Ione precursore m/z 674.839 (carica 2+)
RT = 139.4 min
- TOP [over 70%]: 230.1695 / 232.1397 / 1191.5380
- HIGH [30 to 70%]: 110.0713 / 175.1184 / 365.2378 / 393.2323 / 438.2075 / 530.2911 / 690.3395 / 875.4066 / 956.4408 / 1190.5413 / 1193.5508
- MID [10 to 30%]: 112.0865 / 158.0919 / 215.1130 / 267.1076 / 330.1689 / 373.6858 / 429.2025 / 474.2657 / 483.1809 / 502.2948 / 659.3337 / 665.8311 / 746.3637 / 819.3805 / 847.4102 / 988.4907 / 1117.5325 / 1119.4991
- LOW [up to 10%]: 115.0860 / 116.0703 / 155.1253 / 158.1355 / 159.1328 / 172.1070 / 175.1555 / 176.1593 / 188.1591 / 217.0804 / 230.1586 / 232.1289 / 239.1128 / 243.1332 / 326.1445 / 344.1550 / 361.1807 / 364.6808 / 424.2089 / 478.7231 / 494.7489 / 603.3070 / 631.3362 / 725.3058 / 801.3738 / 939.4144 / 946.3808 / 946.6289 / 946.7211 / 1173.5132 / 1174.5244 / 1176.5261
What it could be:
1. [+229.1629]-YHESELEGR [very strong, 99%]
Modifications: a TMT 6/10/11-plex tag on the N-terminus
Theoretical neutral mass: 1347.6622 Da
Backbone bonds with an ion: 8 of 8
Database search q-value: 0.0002
Protein: Gbp1p (GBP1, Q39568)
Stretches of unproven order: none
Assignments: immonium H (110.0713); immonium R-NH3 (112.0865); y_1-NH3 (158.0919); y_1 (175.1184); y_2-NH3 (215.1130); internal ES (217.0804); intact tag (230.1695); y_2 (232.1397); internal HE-CO (239.1128); internal EL (243.1332); internal HE (267.1076); y_3-NH3 (344.1550); y_3 (361.1807); b_4-H2O 2+ (364.6808); a_1 (365.2378); b_4 2+ (373.6858); b_1 (393.2323); b_5-H2O 2+ (429.2025); b_5 2+ (438.2075); y_4 (474.2657); y_8 2+ (478.7231); internal HESE (483.1809); b_6 2+ (494.7489); a_2 (502.2948); b_2 (530.2911); y_5 (603.3070); a_3 (631.3362); b_3 (659.3337); parent-H2O 2+ (665.8311); y_6 (690.3395); b_4 (746.3637); y_7-H2O (801.3738); y_7 (819.3805); a_5 (847.4102); b_5 (875.4066); y_8-NH3 (939.4144); y_8 (956.4408); b_6 (988.4907); b_7 (1117.5325)

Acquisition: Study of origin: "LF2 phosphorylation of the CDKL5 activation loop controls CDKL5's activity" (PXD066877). Taxonomy: Chlamydomonas reinhardtii. The sample: method: TMT 6-plex, Q Exactive Plus. Digest: trypsin. Peptide fragmentation: HCD.